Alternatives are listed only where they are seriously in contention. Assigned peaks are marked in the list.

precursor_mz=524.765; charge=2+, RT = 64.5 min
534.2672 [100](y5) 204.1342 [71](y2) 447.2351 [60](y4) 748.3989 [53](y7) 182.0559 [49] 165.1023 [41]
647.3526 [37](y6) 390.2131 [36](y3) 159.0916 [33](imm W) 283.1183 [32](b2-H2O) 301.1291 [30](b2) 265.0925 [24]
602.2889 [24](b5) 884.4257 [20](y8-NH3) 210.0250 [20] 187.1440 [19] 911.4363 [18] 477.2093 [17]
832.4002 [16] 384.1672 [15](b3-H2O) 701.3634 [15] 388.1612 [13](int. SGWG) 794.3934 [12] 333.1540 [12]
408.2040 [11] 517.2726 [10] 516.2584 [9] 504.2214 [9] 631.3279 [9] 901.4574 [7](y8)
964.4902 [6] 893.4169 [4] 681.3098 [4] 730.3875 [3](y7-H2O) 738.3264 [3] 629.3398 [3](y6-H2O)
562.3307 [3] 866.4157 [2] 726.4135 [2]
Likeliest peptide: FH(ox)TLSGWGK (confidence 0.90)
PTMs: oxidation on H2; Chemical formula: C49H69N13O13; Intensity explained: 63%; Bond coverage: 7 of 8; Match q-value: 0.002; Protein match: Coagulation factor VIIi (f7i, A0ABM3D8P3); Protein positions: 312-320; Observed mass: 1047.515 Da

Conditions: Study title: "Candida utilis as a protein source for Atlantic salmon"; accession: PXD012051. The sample derives from Salmo salar. Conditions of this sample: material: blood plasma. Protein cleavage by trypsin. Instrument of acquisition: Q Exactive.